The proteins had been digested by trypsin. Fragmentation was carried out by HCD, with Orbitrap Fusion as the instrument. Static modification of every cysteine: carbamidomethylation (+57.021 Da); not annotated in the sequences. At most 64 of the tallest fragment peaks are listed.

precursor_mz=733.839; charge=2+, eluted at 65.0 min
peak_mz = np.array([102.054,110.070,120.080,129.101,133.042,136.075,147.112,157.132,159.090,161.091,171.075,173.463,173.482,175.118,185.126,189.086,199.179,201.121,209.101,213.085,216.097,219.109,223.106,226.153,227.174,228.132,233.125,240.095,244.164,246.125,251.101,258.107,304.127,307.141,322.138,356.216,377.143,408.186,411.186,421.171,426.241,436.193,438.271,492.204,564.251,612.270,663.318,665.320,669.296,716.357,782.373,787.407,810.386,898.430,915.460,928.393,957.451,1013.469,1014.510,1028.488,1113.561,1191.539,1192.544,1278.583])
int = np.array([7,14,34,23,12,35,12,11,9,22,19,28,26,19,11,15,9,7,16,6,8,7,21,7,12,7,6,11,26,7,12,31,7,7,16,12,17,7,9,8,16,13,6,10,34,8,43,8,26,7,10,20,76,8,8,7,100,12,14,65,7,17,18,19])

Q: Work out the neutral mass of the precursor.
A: 1465.663 Da, obtained as 2 × (m/z − 1.00728).

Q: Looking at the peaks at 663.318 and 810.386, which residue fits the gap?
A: That is a gap of 147.068, so it matches phenylalanine (F) (residue mass 147.068).

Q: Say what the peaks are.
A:
175.118,y1 +R
436.193,y3 +TC
564.251,y4 +Q
663.318,y5 +V
810.386,y6 +F
957.451,y7 +F
1028.488,y8 +A
1278.583,y10 +SY
189.086,b2 +TS
171.075,b2-H2O
258.107,b3-H2O
421.171,b4-H2O
492.204,b5-H2O
1013.469,b9-H2O
161.091,a2
219.109,AF internal
223.106,SY-CO internal
228.132,VQ internal
251.101,SY internal
304.127,SYA-H2O internal
322.138,SYA internal
120.080,imm. F
133.042,imm. C(cam)
136.075,imm. Y

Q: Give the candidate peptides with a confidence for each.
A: TSSYAFFVQTCR (confidence 99%)

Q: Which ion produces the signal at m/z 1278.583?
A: m/z 1278.583 represents y10, namely the last 10 residues (SYAFFVQTCR), charge 1+.